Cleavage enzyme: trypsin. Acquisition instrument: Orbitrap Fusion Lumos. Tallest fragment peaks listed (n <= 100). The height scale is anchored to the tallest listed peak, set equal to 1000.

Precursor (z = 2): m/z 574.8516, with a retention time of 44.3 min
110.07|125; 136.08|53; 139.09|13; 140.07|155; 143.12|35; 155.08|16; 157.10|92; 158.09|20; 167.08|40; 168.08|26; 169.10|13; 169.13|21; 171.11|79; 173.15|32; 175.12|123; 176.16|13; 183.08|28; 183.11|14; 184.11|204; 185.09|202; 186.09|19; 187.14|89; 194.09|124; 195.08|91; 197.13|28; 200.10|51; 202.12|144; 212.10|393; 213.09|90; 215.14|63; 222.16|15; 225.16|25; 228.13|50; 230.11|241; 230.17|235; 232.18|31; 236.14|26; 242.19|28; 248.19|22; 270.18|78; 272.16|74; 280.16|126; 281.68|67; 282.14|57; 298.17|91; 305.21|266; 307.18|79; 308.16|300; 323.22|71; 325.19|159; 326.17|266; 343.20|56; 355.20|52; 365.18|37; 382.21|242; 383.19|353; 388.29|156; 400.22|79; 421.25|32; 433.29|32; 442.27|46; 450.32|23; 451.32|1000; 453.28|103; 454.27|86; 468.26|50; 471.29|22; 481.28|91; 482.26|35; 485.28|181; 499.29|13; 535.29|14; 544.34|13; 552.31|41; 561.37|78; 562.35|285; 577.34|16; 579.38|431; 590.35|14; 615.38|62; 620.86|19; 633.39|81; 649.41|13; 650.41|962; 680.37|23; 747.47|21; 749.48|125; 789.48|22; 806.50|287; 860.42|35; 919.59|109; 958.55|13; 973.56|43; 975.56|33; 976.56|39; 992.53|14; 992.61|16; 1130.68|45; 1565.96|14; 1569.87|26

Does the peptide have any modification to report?
Yes (a TMTpro tag on K8).

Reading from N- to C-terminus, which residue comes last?
Residue: lysine (K).

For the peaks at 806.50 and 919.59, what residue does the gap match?
A gap of 113.09 fits leucine or isoleucine (L/I), residue mass 113.08.

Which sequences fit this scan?
QTLGVAQK[+304.2071] 99%

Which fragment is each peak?
y1 = 451.32 | y3 = 650.41 | y2 = 579.38 | b2-H2O = 212.10 | b4-NH3 = 383.19 | y5 = 806.50 | y2-NH3 = 562.35 | whole tag = 305.21 | b3-NH3 = 326.17 | b4-H2O = 382.21 | b2 = 230.11 | b3-H2O = 325.19 | a2 = 202.12 | y4 = 749.48 | y6 = 919.59 | int. GV = 157.10 | b5-H2O = 481.28 | b2-NH3 = 213.09 | int. TL-CO = 187.14 | y3-NH3 = 633.39 | b4 = 400.22 | int. LG = 171.11 | y2-H2O = 561.37 | int. LGV = 270.18 | int. TLG = 272.16 | int. TL = 215.14 | b3 = 343.20 | int. AQ = 200.10 | int. GVA = 228.13 | b6-H2O = 552.31 | b5-NH3 = 482.26 | int. LG-CO = 143.12 | int. TL-H2O = 197.13 | b7-H2O = 680.37 | a5 = 471.29 | y5-NH3 = 789.48 | b5 = 499.29